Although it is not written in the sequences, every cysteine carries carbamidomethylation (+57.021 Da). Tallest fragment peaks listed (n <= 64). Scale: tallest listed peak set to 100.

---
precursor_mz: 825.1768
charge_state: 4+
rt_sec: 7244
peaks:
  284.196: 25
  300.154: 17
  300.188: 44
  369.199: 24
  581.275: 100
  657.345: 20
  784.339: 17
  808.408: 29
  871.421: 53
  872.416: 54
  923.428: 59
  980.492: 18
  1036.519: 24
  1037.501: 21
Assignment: TVVLAVGVNSVEGYKDNIQQFIDNLPDGHR
Confidence in the match: about even
Runners-up: none found
Annotation: VLA internal = 284.196, b3 = 300.188, y3 = 369.199, y5 = 581.275, y7 = 808.408, y8 = 923.428, y9 = 1036.519

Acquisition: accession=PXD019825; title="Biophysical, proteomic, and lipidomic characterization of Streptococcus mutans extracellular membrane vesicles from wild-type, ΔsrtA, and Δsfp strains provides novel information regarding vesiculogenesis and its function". The specimen is from Streptococcus mutans serotype C. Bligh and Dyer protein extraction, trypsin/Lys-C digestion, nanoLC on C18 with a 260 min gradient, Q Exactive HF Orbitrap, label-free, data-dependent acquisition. Sample details: material: cytoplasmic membrane; medium: Terleckyj defined medium; genotype: sfp deletion. Proteins were cut into peptides with trypsin. Spectra were acquired on Q Exactive HF.